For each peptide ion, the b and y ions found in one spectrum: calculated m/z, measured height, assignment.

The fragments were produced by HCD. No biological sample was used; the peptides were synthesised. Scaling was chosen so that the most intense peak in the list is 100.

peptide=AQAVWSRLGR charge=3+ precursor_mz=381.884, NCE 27
175.119  2.0 <y1>
200.103  11.0 <b2>
271.140  2.0 <b3>
294.682  3.0 <y5 2+>
345.224  1.0 <y3>
387.722  13.0 <y6 2+>
437.256  16.0 <y7 2+>
472.775  100.0 <y8 2+>
536.804  9.0 <y9 2+>
774.437  1.0 <y6>

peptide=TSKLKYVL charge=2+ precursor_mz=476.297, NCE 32
132.102  100.0 <y1>
189.087  56.0 <b2>
231.170  50.0 <y2>
279.684  1.0 <b5 2+>
317.182  24.0 <b3>
361.216  36.0 <b6 2+>
382.257  32.0 <y6 2+>
394.234  12.0 <y3>
410.750  53.0 <b7 2+>
425.773  39.0 <y7 2+>
430.266  61.0 <b4>
522.329  40.0 <y4>
558.361  28.0 <b5>
635.413  51.0 <y5>
721.424  60.0 <b6>
763.508  49.0 <y6>
820.493  25.0 <b7>
850.540  13.0 <y7>

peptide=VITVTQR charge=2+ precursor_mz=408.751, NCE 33
175.119  24.0 <y1>
213.160  9.0 <b2>
303.178  3.0 <y2>
314.207  2.0 <b3>
404.225  14.0 <y3>
503.294  14.0 <y4>
604.341  100.0 <y5>
717.425  9.0 <y6>

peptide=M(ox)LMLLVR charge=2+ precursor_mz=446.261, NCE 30
175.119  25.0 <y1>
261.127  18.0 <b2>
274.187  20.0 <y2>
387.271  41.0 <y3>
392.167  20.0 <b3>
500.355  100.0 <y4>
505.251  4.0 <b4>
631.396  48.0 <y5>
744.480  9.0 <y6>

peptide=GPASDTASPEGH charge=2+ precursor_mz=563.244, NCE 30
155.081  100.0 <b2>
156.077  29.0 <y1>
213.098  30.0 <y2>
226.119  68.0 <b3>
313.151  31.0 <b4>
428.178  29.0 <b5>
439.194  89.0 <y4>
526.226  58.0 <y5>
534.733  34.0 <y11 2+>
597.263  41.0 <y6>
698.310  60.0 <y7>
813.337  59.0 <y8>
900.369  97.0 <y9>
971.406  65.0 <y10>

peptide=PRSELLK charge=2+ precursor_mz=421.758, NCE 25
147.113  53.0 <y1>
254.161  3.0 <b2>
260.197  12.0 <y2>
292.164  7.0 <b5 2+>
348.706  2.0 <b6 2+>
373.232  1.0 <y6 2+>
373.281  6.0 <y3>
470.236  20.0 <b4>
583.320  65.0 <b5>
589.356  3.0 <y5>
696.404  100.0 <b6>

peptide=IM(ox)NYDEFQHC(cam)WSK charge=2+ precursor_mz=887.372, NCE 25
147.113  11.0 <y1>
234.145  44.0 <y2>
261.127  64.0 <b2>
375.170  30.0 <b3>
420.224  32.0 <y3>
538.233  16.0 <b4>
580.255  53.0 <y4>
653.260  30.0 <b5>
677.763  6.0 <b10 2+>
717.314  54.0 <y5>
757.312  82.0 <y11 2+>
782.303  7.0 <b6>
814.319  7.0 <b12 2+>
830.830  93.0 <y12 2+>
845.372  31.0 <y6>
992.441  43.0 <y7>
1057.430  14.0 <b8>
1121.483  42.0 <y8>
1194.488  20.0 <b9>
1236.510  58.0 <y9>
1354.519  12.0 <b10>
1399.574  28.0 <y10>
1513.616  100.0 <y11>
1540.598  12.0 <b11>

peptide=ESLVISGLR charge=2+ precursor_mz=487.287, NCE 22
175.119  2.0 <y1>
217.082  7.0 <b2>
273.174  2.0 <y5 2+>
322.708  4.0 <y6 2+>
330.166  16.0 <b3>
345.224  13.0 <y3>
379.250  4.0 <y7 2+>
429.234  13.0 <b4>
432.257  67.0 <y4>
542.318  3.0 <b5>
545.341  100.0 <y5>
644.409  29.0 <y6>
757.493  8.0 <y7>
844.525  1.0 <y8>

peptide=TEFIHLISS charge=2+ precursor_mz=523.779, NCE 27
106.050  25.0 <y1>
193.082  97.0 <y2>
231.098  100.0 <b2>
306.166  2.0 <y3>
314.658  5.0 <b5 2+>
371.200  18.0 <b6 2+>
378.166  13.0 <b3>
408.734  1.0 <y7 2+>
419.250  2.0 <y4>
427.742  4.0 <b7 2+>
471.258  10.0 <b8 2+>
473.256  1.0 <y8 2+>
491.250  2.0 <b4>
556.309  19.0 <y5>
628.309  31.0 <b5>
669.393  13.0 <y6>
741.393  85.0 <b6>
816.461  77.0 <y7>
854.477  71.0 <b7>
941.509  13.0 <b8>
945.504  9.0 <y8>

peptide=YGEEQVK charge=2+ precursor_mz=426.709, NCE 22
147.113  18.0 <y1>
221.092  29.0 <b2>
246.181  12.0 <y2>
316.666  1.0 <y5 2+>
350.135  9.0 <b3>
374.240  7.0 <y3>
479.177  4.0 <b4>
503.282  16.0 <y4>
607.236  5.0 <b5>
632.325  40.0 <y5>
689.346  100.0 <y6>
706.304  4.0 <b6>

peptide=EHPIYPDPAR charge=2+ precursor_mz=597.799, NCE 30
175.119  7.0 <y1>
267.109  57.0 <b2>
343.209  48.0 <y3>
364.162  2.0 <b3>
458.236  2.0 <y4>
464.748  12.0 <y8 2+>
477.246  2.0 <b4>
533.277  2.0 <y9 2+>
555.289  19.0 <y5>
718.352  18.0 <y6>
831.436  5.0 <y7>
852.389  2.0 <b7>
928.489  100.0 <y8>

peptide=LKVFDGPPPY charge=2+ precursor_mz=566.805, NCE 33
182.081  7.0 <y1>
242.186  14.0 <b2>
279.134  100.0 <y2>
330.689  3.0 <b6 2+>
341.255  9.0 <b3>
376.187  75.0 <y3>
379.216  23.0 <b7 2+>
427.742  5.0 <b8 2+>
473.239  28.0 <y4>
488.323  4.0 <b4>
530.261  8.0 <y5>
603.350  8.0 <b5>
645.288  2.0 <y6>
660.372  45.0 <b6>
757.424  21.0 <b7>
792.356  2.0 <y7>
854.477  13.0 <b8>
891.425  5.0 <y8>
1019.520  5.0 <y9>

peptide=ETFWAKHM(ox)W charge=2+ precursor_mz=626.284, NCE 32
205.097  28.0 <y1>
231.098  39.0 <b2>
352.133  39.0 <y2>
378.166  20.0 <b3>
437.705  21.0 <y6 2+>
450.722  8.0 <b7 2+>
489.191  83.0 <y3>
511.239  26.0 <y7 2+>
524.239  16.0 <b8 2+>
561.763  14.0 <y8 2+>
564.245  7.0 <b4>
617.286  83.0 <y4>
688.324  100.0 <y5>
874.403  71.0 <y6>
900.436  6.0 <b7>
1021.471  23.0 <y7>
1047.472  5.0 <b8>